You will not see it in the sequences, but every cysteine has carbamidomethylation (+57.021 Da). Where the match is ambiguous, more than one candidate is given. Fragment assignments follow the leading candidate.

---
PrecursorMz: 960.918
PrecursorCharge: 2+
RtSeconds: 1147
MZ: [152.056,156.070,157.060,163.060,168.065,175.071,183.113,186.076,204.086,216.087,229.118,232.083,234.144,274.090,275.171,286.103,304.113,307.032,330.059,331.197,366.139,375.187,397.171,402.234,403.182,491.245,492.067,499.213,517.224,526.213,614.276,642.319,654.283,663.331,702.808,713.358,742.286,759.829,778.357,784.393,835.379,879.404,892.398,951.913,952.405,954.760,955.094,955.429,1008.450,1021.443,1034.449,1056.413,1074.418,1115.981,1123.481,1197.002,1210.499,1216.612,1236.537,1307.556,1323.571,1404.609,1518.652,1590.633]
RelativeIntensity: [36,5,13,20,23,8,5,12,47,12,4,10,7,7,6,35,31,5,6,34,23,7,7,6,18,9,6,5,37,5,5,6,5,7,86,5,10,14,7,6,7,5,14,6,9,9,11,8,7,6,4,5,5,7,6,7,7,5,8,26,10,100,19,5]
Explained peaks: 157.060 is b2-H2O | 175.071 is b2 | 229.118 is EV internal | 234.144 is y2 | 286.103 is b3-H2O | 304.113 is b3 | 331.197 is y3 | 375.187 is a4 | 397.171 is PPSD internal | 402.234 is y4 | 403.182 is b4 | 499.213 is b5-H2O | 517.224 is b5 | 526.213 is PPSDE internal | 614.276 is b6 | 654.283 is y13++ | 663.331 is y7 | 702.808 is y14++ | 759.829 is y15++ | 778.357 is y8 | 879.404 is y9 | 951.913 is precursor-H2O++ | 952.405 is precursor-NH3++ | 1008.450 is y10 | 1123.481 is y11 | 1210.499 is y12 | 1307.556 is y13 | 1404.609 is y14 | 1518.652 is y15 | 1590.633 is b16
Call: SSEVNPPSDETDSSSAPSK [almost certain]
Matched intensity: 59%
Bond coverage: 14 of 18
Neutral mass: 1919.821 Da

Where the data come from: Cleavage enzyme: trypsin. Spectra were acquired by HCD fragmentation.